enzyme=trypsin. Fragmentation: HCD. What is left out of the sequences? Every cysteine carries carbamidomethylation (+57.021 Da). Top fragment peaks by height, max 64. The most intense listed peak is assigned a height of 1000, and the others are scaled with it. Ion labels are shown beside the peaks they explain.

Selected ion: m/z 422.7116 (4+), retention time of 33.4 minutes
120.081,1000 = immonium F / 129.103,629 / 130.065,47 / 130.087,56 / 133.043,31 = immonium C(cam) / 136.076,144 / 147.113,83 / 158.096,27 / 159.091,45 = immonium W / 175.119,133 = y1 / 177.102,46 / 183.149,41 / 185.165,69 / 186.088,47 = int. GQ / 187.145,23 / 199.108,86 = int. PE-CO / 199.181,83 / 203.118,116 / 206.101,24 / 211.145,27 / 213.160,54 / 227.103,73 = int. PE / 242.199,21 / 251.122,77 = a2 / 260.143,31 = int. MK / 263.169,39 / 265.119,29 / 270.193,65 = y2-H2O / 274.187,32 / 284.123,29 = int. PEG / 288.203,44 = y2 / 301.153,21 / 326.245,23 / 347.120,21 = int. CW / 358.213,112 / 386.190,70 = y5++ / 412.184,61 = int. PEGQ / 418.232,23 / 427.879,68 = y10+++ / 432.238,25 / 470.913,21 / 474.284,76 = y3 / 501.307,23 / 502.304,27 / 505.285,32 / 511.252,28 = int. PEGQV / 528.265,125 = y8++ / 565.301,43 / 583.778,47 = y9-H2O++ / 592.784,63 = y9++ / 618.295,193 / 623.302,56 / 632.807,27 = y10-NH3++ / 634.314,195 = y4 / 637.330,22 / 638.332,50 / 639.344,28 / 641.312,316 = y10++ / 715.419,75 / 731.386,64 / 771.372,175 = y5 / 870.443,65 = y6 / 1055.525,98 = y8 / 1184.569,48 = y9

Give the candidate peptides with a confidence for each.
{"FMKPEGQVHCWIR": "99%"}

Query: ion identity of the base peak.
The peak at m/z 120.081 belongs to immonium F, i.e. the immonium ion of phenylalanine.

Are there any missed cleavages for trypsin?
It has none.

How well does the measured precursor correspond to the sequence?
The error is +3.0 ppm relative to the theoretical m/z of 422.7103.

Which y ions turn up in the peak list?
y1, y2, y3, y4, y5, y6, y8, y9 and y10.